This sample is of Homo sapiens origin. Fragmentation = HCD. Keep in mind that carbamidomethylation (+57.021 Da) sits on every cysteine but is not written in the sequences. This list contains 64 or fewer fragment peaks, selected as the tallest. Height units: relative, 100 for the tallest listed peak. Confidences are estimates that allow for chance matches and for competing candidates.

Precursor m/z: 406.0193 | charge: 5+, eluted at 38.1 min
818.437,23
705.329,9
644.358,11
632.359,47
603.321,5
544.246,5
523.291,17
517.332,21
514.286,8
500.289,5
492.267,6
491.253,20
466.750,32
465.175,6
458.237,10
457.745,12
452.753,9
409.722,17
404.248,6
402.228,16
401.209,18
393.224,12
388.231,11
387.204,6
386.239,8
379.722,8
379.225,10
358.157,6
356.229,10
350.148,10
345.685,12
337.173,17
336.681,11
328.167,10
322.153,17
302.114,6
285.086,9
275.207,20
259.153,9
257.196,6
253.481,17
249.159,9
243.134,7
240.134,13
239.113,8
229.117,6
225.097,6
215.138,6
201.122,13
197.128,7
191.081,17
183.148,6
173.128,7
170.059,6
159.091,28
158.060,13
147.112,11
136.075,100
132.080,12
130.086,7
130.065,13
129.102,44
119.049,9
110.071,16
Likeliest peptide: KVTHHSIELYWDLEKK 0.99
Share of listed intensity explained: 72%
Bond coverage: 10 of 15
Protein match: Fibronectin type 3 and ankyrin repeat domains protein 1 (FANK1, Q8TC84)
Position in protein: 19-34
Neutral mass: 2025.060 Da
Order not fixed by the main ion series: K1-S6
What each peak is:
m/z 136.075: imm Y
m/z 632.359: y5
m/z 129.102: y1-H2O
m/z 466.750: b8++
m/z 159.091: imm W
m/z 818.437: y6
m/z 517.332: y4
m/z 275.207: y2
m/z 491.253: y7++
m/z 401.209: y6-NH3++
m/z 322.153: int(YW-CO)
m/z 337.173: b6-NH3++
m/z 409.722: y6++
m/z 523.291: b9++
m/z 402.228: b7++
m/z 110.071: imm H
m/z 201.122: int(VT)
m/z 345.685: b6++
m/z 457.745: b8-H2O++
m/z 393.224: b7-H2O++
m/z 147.112: y1
m/z 336.681: b6-H2O++
m/z 350.148: int(YW)
m/z 458.237: b8-NH3++
m/z 386.239: y3-H2O
m/z 514.286: b9-H2O++
m/z 239.113: int(TH)
m/z 243.134: int(IE)
m/z 130.086: y1-NH3
m/z 173.128: int(VT-CO)
m/z 358.157: int(DLE)
m/z 465.175: int(YWD)
m/z 302.114: int(WD)
m/z 225.097: int(HS)
m/z 257.196: y2-H2O
m/z 229.117: int(DL)
m/z 404.248: y3
m/z 215.138: int(IE-CO)